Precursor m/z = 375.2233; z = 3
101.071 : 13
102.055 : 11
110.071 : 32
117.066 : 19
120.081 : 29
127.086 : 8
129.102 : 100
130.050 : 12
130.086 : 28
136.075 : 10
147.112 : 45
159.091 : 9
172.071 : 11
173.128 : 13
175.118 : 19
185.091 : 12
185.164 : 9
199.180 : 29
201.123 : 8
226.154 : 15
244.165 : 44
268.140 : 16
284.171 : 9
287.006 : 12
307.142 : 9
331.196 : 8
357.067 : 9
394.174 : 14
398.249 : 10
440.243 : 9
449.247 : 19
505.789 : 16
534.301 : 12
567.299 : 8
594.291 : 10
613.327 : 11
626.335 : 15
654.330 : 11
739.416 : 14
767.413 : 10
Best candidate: ILQRPGQSPK
Confidence: 50%
Next best: LLQRPGQSPK - 50%
Observed mass: 1122.648 Da
Fragment ions (best match):
y(1): 147.112
y(2): 244.165
y(3): 331.196
y(6): 613.327
y(8)++: 449.247
y(9)++: 505.789
y(1)-H2O: 129.102
y(1)-NH3: 130.086
y(2)-H2O: 226.154
y(8)-H2O++: 440.243
a(2): 199.180
internal LQR: 398.249
Q immonium: 101.071

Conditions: Organism of origin: Rattus norvegicus. Sample conditions: method: nanoLC-MS/MS, data-dependent acquisition, label-free. The digest was prepared with trypsin.